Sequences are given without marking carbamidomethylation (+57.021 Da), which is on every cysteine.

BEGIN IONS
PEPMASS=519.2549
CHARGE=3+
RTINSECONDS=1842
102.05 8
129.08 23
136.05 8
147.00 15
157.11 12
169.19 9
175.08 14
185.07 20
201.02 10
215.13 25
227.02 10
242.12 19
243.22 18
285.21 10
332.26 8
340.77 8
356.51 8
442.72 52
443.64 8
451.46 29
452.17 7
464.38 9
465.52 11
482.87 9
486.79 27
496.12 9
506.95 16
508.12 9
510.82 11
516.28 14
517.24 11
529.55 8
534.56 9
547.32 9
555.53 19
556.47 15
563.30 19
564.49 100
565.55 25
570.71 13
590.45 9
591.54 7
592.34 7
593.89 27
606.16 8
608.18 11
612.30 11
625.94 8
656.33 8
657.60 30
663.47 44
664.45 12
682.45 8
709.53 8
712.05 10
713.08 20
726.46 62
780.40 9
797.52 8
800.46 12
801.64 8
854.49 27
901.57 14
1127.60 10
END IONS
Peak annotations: [(175.08, "y1"), (663.47, "y5"), (332.26, "y5^2"), (800.46, "y6"), (901.57, "y7"), (451.46, "y7^2"), (1127.60, "y9"), (657.60, "y11^2"), (285.21, "y2-18"), (547.32, "y4-17"), (506.95, "y8-18^2"), (555.53, "y9-18^2"), (713.08, "y12-18^2"), (682.45, "b12-18^2"), (215.13, "a2 or b4^2"), (442.72, "y7-18^2 or y7-17^2"), (564.49, "y9^2 or y4"), (664.45, "y5+i"), (801.64, "y6+i")]
Best hit: IEGEPETHVNFQR (prob. 99%)
Mods: none
Calculated mass: 1554.7427 Da
Explained intensity: 42%
Protein match: Uncharacterized protein (TGME49_251590, S8GA80)
Position in protein: 750-762
Protein's organism: Toxoplasma gondii
Measured neutral mass: 1554.743 Da
Residues whose order the peaks leave open: I1-E2, G3-E4, P5-E6, V9-Q12

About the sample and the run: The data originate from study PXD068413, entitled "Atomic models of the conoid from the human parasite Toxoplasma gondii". The sample was sourced from Toxoplasma gondii. enzyme=trypsin. These spectra were measured on Orbitrap Eclipse. The fragment scans are low resolution (about ±0.5 m/z).